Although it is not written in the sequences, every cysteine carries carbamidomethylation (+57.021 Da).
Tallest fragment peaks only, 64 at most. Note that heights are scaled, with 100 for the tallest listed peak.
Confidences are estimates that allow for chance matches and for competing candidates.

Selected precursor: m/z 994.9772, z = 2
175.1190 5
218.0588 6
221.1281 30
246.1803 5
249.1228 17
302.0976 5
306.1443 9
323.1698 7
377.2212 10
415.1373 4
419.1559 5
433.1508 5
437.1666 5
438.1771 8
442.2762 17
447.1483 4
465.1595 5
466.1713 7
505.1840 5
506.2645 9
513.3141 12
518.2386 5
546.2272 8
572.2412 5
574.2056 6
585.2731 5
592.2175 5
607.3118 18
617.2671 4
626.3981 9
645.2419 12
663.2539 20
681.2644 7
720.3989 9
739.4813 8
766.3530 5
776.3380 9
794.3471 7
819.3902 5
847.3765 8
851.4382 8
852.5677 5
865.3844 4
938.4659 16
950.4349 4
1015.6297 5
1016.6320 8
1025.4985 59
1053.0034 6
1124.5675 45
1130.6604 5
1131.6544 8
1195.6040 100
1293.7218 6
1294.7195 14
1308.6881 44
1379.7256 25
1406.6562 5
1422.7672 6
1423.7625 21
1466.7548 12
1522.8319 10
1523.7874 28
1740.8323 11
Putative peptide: TFGCGSAIAVSSMLTEMVK
Conf.: confident
PTMs: only the fixed ones | Chemical formula: C84H141N21O28S3 | Calculated mass: 1987.9417 Da | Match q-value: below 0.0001 | Protein match: Iron-sulfur cluster assembly scaffold protein IscU (iscU, O67045) | Precursor neutral mass: 1987.940 Da
Identified fragments:
y2 246.1803
y3 377.2212
y4 506.2645
y5 607.3118
y6 720.3989
y7 851.4382
y8 938.4659
y9 1025.4985
y10 1124.5675
y11 1195.6040
y12 1308.6881
y13 1379.7256
y14 1466.7548
y15 1523.7874
y17 1740.8323
b2 249.1228
b3 306.1443
b4 466.1713
b7 681.2644
b8 794.3471
b9 865.3844
b5-18 505.1840
b6-18 592.2175
b7-18 663.2539
b8-18 776.3380
b9-18 847.3765
a2 221.1281
a4 438.1771
a8 766.3530
internal GC 218.0588

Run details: Taxon: Aquifex aeolicus. Digestion of the proteins employed trypsin. MS/MS on Q Exactive, fragmentation by HCD.